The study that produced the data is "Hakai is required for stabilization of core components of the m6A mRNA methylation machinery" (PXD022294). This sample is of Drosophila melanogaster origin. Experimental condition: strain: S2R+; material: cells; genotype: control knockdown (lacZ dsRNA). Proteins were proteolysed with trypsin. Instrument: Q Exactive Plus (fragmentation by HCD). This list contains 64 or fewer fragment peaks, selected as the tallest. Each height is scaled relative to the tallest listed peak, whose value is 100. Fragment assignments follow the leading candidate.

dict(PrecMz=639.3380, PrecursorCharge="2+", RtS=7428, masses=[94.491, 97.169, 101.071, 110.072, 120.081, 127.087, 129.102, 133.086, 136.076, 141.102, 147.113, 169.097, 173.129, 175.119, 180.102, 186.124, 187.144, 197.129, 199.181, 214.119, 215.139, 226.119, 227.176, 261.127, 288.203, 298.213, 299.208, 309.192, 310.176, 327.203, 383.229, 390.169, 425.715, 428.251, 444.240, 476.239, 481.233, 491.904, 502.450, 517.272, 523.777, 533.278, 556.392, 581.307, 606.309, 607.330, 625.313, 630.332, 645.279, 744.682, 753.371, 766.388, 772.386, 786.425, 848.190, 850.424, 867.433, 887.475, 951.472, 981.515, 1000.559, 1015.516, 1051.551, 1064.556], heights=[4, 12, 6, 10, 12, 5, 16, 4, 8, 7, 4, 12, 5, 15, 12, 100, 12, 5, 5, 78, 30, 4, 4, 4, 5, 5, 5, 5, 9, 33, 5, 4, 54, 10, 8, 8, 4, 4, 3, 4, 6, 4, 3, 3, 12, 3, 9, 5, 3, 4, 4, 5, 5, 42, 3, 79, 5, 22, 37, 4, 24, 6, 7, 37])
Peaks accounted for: 175.12 y1 +R | 625.31 y5 | 753.37 y6 +Q | 850.42 y7 +P | 425.72 y7++ | 951.47 y8 +T | 476.24 y8++ | 1064.56 y9 +L | 214.12 b2 +NV | 327.20 b3 +L | 428.25 b4 +T | 786.43 y7-CH4SO | 887.48 y8-CH4SO | 444.24 y8-CH4SO++ | 1000.56 y9-CH4SO | 523.78 y9-H2O++ | 309.19 b3-H2O | 310.18 b3-NH3 | 186.12 a2 | 299.21 a3 | 630.33 prec-H2O++ | 187.14 internal LT-CO | 197.13 internal LT-H2O | 215.14 internal LT | 226.12 internal PQ | 101.07 Imm-Q | 120.08 Imm-F
Suggested sequence: NVLTPQFM(ox)VGR - very high
PTMs: oxidation on M8; Chemical formula: C56H92N16O16S; Mass error: +1.3 ppm; Share of listed intensity explained: 76%; Cleavages seen: 6 of 10; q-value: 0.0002; Neutral mass: 1276.661 Da; Order not shown by the fragments: N1-V2, F7-G10